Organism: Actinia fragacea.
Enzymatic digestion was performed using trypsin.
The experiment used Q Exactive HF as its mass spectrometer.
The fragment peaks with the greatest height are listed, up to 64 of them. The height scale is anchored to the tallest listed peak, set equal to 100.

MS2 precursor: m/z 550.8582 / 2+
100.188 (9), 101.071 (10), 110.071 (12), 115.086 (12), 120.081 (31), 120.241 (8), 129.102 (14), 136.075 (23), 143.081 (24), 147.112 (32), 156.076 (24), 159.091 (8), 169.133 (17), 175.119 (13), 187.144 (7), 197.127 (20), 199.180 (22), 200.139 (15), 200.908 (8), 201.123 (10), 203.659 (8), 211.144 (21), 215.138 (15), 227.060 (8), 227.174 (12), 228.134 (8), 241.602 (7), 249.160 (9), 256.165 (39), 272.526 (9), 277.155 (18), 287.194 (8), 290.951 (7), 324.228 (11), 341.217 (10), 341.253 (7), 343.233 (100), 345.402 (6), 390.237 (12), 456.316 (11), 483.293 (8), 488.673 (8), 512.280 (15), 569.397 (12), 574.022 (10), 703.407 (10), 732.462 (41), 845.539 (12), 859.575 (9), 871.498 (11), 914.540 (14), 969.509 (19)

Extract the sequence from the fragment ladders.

Precursor neutral mass is 1099.702 Da (m/z 550.8582, charge state 2+).

y-ion series, C-terminus onward, starting at 19.018 (water plus a proton):
y1 147.112: +128.094 = K
y3 343.233: +196.121 = maybe P + V; order not shown
y4 456.316: +113.083 = L/I
y5 569.397: +113.081 = L/I
y6 732.462: +163.065 = Y
y7 845.539: +113.077 = L/I
Delta (MH+ - last y): 255.17 = maybe R + V; order not shown

b ladder from the N-terminus, baseline proton = 1.007:
b2 143.081: +142.074 = tentatively A + A
b3 256.165: +113.084 = L/I

Putting the steps together: <gap 142.074>LLYLL<gap 196.121>K. This is not a full sequence. L = Leu or Ile.

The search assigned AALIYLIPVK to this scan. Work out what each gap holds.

142.074 = AA (calculated 142.074)
196.121 = PV (calculated 196.121)
Peptide mass: 1099.701 Da (calculated).

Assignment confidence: confident, 99%
Peaks accounted for: 115.086 = a2; 129.102 = y1-H2O; 136.075 = immonium Y; 143.081 = b2; 147.112 = y1; 256.165 = b3; 324.228 = LIP internal; 343.233 = y3; 390.237 = LIY internal; 456.316 = y4; 569.397 = y5; 732.462 = y6; 845.539 = y7